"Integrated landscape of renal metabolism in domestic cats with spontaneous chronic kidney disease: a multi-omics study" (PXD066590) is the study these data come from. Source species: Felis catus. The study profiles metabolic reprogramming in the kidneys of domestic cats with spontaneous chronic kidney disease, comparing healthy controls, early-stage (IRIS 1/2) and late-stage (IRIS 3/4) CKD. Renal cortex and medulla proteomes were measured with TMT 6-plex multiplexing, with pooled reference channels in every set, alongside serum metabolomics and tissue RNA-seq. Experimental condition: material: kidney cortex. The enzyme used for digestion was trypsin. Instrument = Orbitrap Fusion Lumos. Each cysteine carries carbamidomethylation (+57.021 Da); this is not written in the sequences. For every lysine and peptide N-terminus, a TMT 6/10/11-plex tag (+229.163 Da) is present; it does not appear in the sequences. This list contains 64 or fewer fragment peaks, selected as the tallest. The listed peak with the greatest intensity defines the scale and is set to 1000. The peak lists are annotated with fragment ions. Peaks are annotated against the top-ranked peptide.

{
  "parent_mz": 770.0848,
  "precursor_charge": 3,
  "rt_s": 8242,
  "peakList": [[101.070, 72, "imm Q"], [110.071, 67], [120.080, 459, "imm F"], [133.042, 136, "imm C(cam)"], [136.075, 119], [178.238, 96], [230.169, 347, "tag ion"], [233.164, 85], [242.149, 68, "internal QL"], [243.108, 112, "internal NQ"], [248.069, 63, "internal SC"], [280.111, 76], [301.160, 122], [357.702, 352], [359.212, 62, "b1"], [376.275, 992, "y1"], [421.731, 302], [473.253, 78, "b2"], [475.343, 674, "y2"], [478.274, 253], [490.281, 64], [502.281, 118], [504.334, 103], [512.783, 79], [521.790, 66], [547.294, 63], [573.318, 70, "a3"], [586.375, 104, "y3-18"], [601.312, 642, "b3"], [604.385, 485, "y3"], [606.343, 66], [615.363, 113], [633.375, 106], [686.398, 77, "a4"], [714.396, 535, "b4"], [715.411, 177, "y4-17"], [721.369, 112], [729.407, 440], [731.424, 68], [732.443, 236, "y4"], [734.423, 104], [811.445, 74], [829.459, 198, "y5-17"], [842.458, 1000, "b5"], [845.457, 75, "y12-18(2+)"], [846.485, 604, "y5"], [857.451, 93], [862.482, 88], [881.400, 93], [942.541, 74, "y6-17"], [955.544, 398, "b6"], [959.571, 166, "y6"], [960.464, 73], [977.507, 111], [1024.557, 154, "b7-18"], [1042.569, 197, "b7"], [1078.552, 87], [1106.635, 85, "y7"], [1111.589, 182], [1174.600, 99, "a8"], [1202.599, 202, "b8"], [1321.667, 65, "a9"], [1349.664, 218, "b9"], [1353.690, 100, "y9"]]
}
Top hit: ENQLQLSCFINQEVK (very strong)
Mods: only the fixed ones; Calculated mass: 2307.2299 Da; Mass error: +1.2 ppm; Explained intensity: 71%; Backbone bonds with an ion: 14 of 14; Source protein: Ubiquitin carboxyl-terminal hydrolase (USP14, A0ABI7WMJ3); Residues: 349-363; Measured neutral mass: 2307.233 Da; Order not fixed by the main ion series: none
Likely interfering peptide: TFQDCYSSMFLSHWDR (3+, m/z 770.35): b3 606.343, b4 721.369, b5 881.400, y7 960.464